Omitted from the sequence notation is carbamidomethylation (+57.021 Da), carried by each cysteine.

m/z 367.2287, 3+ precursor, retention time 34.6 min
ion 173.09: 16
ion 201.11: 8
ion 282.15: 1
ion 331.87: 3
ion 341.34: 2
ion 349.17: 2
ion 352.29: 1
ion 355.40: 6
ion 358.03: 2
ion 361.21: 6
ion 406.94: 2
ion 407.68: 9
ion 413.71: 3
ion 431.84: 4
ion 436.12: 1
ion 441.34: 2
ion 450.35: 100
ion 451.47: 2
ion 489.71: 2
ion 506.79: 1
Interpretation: SISPVLKVEK 0.90
PTMs: none
Molecular formula: C50H90N12O15
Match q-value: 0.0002
Protein match: Probable tRNA sulfurtransferase (thiI, A6QHP9)
Location: 75-84
Protein's organism: Staphylococcus aureus
Order not shown by the fragments: S1-I2, P4-K10
Fragment ions:
mz,ion
173.09,a2
201.11,b2
406.94,y7 2+
441.34,y8-H2O 2+
450.35,y8 2+

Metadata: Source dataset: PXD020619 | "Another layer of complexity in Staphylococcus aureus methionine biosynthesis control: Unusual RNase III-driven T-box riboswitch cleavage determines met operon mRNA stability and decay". Species of origin: Staphylococcus aureus subsp. aureus str. Newman. For digestion, trypsin was used. The fragments were produced by CID. Fragment m/z values are accurate only to about 0.5.